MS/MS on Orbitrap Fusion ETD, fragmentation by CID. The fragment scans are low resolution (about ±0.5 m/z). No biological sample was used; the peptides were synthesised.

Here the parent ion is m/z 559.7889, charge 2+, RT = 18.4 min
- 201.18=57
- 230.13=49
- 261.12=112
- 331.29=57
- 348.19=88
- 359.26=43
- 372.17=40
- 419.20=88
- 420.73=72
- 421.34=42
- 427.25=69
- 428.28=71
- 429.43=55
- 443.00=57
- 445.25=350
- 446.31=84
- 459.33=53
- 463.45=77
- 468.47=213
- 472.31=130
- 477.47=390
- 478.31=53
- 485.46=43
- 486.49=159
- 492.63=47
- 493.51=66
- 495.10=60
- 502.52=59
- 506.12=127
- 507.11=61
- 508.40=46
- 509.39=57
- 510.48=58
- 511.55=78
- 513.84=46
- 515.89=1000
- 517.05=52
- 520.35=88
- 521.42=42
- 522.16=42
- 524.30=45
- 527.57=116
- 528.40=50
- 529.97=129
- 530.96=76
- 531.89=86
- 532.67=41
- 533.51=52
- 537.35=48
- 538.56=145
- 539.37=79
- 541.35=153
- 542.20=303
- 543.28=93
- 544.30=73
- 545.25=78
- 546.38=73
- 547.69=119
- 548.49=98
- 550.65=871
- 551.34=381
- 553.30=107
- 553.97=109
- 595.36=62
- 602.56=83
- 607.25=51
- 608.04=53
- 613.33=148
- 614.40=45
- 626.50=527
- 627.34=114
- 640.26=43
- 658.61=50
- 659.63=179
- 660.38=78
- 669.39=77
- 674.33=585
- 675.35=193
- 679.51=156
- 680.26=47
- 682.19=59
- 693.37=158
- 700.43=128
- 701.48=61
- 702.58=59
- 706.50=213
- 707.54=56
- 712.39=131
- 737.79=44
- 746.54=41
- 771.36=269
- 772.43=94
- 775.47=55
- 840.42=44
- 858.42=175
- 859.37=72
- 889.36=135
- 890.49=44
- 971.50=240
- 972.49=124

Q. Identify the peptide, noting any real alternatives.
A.
1) TKNTPASASLE | 99%

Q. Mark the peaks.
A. {"230.13": "b2+", "261.12": "y2+", "348.19": "y3+", "419.20": "y4+", "427.25": "b4-H2O+", "428.28": "b4-NH3+", "445.25": "b4+", "446.31": "b4+ isotope", "506.12": "y5+", "524.30": "b5-H2O+", "542.20": "b5+", "543.28": "b5+ isotope", "550.65": "prec-H2O++", "595.36": "b6-H2O+", "613.33": "b6+", "614.40": "b6+ isotope", "674.33": "y7+", "675.35": "y7+ isotope", "700.43": "b7+", "701.48": "b7+ isotope", "771.36": "b8+", "772.43": "b8+ isotope", "775.47": "y8+", "840.42": "b9-H2O+", "858.42": "b9+", "859.37": "b9+ isotope", "889.36": "y9+", "890.49": "y9+ isotope", "971.50": "b10+", "972.49": "b10+ isotope"}

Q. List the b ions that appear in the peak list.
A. b2, b4, b5, b6, b7, b8, b9 and b10.

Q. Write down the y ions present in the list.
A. y2, y3, y4, y5, y7, y8 and y9.

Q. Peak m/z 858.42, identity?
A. At m/z 858.42: b9+, corresponding to the first 9 residues (TKNTPASAS), charge 1+.